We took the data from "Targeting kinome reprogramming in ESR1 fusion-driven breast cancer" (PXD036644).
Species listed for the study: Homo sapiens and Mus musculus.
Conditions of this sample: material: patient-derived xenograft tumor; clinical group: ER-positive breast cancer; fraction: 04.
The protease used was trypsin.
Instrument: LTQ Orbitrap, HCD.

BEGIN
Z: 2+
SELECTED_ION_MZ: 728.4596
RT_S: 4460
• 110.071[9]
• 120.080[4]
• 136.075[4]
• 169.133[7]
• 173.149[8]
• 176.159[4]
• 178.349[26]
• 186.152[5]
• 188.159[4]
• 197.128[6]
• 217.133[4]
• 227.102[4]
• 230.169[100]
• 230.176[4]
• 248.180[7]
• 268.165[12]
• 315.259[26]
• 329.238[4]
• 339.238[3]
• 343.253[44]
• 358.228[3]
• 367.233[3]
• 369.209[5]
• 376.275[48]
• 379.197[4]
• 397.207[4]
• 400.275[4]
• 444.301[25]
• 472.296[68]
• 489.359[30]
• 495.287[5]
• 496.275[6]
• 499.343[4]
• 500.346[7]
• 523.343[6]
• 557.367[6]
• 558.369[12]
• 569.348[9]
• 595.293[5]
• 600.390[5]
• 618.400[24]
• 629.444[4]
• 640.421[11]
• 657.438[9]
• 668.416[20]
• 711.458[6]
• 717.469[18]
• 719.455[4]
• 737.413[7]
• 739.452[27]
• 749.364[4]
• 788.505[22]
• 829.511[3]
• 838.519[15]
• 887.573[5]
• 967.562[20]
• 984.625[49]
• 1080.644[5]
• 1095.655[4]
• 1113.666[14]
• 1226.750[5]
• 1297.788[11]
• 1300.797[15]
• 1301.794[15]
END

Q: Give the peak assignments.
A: {"169.133": "internal PV-CO", "197.128": "internal PV", "227.102": "internal EP", "230.169": "intact tag", "268.165": "internal PVA", "315.259": "a1", "343.253": "b1", "367.233": "internal PVAV", "376.275": "y1", "397.207": "internal EPVA", "444.301": "a2", "472.296": "b2", "489.359": "y2", "496.275": "internal PVAVE", "569.348": "b3", "600.390": "y3-H2O", "618.400": "y3", "640.421": "a4", "668.416": "b4", "711.458": "a5", "717.469": "y4", "719.455": "parent-H2O++", "739.452": "b5", "788.505": "y5", "838.519": "b6", "887.573": "y6", "967.562": "b7", "984.625": "y7", "1080.644": "b8", "1095.655": "y8-H2O", "1113.666": "y8"}

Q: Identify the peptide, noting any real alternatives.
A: (tmt)-LEPVAVELK(tmt) - near certain

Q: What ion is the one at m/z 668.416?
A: What appears at m/z 668.416 is b4, namely the first 4 residues (LEPV), charge 1+.